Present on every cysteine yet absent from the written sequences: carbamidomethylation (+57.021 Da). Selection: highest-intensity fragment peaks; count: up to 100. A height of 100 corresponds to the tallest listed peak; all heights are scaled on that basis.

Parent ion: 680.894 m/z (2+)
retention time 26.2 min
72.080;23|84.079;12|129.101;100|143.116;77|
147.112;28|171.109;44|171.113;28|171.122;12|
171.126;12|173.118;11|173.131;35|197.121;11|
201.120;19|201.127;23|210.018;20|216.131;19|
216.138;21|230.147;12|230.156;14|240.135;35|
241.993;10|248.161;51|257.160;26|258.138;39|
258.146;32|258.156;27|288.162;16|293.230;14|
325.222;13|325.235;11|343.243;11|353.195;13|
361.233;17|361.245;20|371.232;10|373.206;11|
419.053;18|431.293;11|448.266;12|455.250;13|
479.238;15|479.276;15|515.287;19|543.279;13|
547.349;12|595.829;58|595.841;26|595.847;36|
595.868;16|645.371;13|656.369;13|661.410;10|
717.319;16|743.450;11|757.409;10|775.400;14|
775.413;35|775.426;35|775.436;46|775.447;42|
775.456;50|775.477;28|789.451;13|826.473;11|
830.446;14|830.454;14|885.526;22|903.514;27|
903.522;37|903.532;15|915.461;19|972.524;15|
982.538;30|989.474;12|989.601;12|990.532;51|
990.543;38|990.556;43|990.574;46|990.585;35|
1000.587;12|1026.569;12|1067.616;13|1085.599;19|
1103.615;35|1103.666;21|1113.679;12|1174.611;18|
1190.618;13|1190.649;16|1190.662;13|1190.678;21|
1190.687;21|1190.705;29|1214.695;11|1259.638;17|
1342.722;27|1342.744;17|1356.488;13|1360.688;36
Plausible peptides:
- AVSLSKGGNVSLTK: 99%
PTMs: none | Chemical formula: C58H105N17O20 | Calculated monoisotopic mass: 1359.7722 Da | Intensity explained: 29% | Backbone bonds with an ion: 10 of 13 | Neutral mass: 1359.773 Da | Order not shown by the fragments: G7-N9, V10-S11
Identified fragments: 72.080 (Imm-V), 129.101 (y1-H2O), 143.116 (a2), 147.112 (y1), 171.113 (b2), 230.147 (a3), 240.135 (b3-H2O), 248.161 (y2), 258.146 (b3), 361.245 (y3), 371.232 (b4), 547.349 (y5), 595.841 (y12^2), 645.371 (y13^2), 757.409 (y8-H2O), 775.426 (y8), 885.526 (y9-H2O), 903.522 (y9), 982.538 (b11-H2O), 990.556 (y10), 1190.678 (y12), 1214.695 (b13)

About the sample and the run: Organism(s): Streptomyces globisporus. The sample: strain: M1 (rhizosphere isolate); material: mycelium (intracellular proteins); time: 3 days; extract: tryptic/Lys-C peptides of TCA-precipitated protein. Digest: trypsin. Measured on TripleTOF 5600.